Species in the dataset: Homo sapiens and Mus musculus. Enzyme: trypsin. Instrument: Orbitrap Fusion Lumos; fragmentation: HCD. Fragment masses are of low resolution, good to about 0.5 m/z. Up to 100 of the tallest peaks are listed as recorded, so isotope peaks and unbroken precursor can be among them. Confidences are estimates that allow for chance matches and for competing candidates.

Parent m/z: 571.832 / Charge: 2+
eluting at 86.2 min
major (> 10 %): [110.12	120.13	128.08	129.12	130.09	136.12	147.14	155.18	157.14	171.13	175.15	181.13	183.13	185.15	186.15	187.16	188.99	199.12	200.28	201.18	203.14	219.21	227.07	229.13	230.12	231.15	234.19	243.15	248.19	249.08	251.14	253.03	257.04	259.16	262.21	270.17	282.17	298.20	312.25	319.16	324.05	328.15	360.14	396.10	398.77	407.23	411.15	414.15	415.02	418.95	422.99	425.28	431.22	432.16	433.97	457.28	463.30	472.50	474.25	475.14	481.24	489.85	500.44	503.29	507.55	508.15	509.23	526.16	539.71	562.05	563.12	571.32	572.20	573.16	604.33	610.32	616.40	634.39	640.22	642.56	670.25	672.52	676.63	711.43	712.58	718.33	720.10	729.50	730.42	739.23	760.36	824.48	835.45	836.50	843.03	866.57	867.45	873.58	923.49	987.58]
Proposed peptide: [Acetyl]-SFHILAIATK
Probability correct: 80%
Peaks accounted for: y8^2 at 433.97 | imm(F) at 120.13 | y8 at 866.57 | imm(H) at 110.12 | y7 at 729.50 | b3 at 414.15 | a2 at 249.08 | y8 iso1 at 867.45 | y6 at 616.40 | y1 at 147.14 | y9^2 at 507.55 | y2 at 248.19 | precursor-18^2 at 563.12 | b2-18 at 259.16 | b1 at 130.09 | b3-18 at 396.10 | b6 at 711.43 | y5 at 503.29 | y1-18 at 129.12 | y7 iso1 at 730.42 | b3 iso1 at 415.02 | y4 at 432.16 | b7 at 824.48 | b6 iso1 at 712.58 | y3 at 319.16